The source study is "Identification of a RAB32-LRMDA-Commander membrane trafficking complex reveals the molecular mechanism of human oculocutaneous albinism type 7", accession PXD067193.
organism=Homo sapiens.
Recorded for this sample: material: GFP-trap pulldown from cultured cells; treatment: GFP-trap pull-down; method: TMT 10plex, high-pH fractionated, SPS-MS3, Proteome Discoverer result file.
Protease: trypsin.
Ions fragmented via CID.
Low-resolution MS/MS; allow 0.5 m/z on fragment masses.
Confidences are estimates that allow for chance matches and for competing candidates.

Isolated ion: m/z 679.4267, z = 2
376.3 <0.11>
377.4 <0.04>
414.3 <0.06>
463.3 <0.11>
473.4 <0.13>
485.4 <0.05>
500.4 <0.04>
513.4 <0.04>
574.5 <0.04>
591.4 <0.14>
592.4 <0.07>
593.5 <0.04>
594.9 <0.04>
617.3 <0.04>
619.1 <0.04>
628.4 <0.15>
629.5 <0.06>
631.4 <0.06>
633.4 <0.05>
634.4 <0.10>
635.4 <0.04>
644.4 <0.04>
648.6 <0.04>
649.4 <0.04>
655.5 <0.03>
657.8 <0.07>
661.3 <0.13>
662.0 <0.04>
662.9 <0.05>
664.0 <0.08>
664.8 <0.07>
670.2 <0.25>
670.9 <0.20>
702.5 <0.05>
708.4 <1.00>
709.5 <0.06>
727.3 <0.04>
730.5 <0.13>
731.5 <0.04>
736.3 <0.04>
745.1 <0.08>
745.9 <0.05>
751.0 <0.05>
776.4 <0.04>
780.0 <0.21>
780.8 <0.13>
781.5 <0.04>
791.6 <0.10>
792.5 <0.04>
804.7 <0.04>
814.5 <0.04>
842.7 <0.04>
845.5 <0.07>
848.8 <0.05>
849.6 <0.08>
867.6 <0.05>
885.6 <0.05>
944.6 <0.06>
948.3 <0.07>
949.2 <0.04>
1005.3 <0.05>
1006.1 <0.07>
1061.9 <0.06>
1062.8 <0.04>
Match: (+229.16)-ALVDVSAPK(+229.16), 0.99
Modified residues: a TMT 6/10/11-plex tag on the N-terminus and a TMT 6/10/11-plex tag on K9; Explained intensity: 20%; Bond coverage: 7 of 8; Protein match: Protein AHNAK2 (AHNAK2, Q8IVF2); Position in protein: 1019-1027; Observed mass: 1356.839 Da; Order not fixed by the main ion series: A1-L2
Labelled peaks: 376.3 [y1], 473.4 [y2], 631.4 [y4], 730.5 [y5], 845.5 [y6], 944.6 [y7], 414.3 [b2], 513.4 [b3], 628.4 [b4], 814.5 [b6], 885.6 [b7], 867.6 [b7-H2O], 485.4 [a3], 629.5 [b4 M+1], 731.5 [y5 M+1]